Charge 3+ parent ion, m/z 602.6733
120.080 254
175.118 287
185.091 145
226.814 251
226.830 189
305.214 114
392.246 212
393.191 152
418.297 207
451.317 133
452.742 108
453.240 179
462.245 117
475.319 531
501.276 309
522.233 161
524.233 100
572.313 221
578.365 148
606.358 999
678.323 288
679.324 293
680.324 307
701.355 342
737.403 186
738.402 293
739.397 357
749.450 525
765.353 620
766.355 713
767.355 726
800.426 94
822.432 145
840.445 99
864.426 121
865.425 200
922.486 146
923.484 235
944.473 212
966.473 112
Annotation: 120.080 imm. F | 175.118 y_1 | 305.214 tag ion | 392.246 b_1 | 501.276 y_5 | 572.313 y_6 | 701.355 y_7 | 749.450 b_4 | 800.426 y_8 | 944.473 y_10
Call: (tmtpro)-SPIFLGSVQ(deam)APGATR - 0.99
Precursor error: -1.5 ppm
Share of listed intensity explained: 24%
Source protein: Prepilin-type N-terminal cleavage/methylation domain-containing protein (Bd2724, Q6MJP6)

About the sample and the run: Digestion: trypsin. Instrument = Orbitrap Fusion Lumos.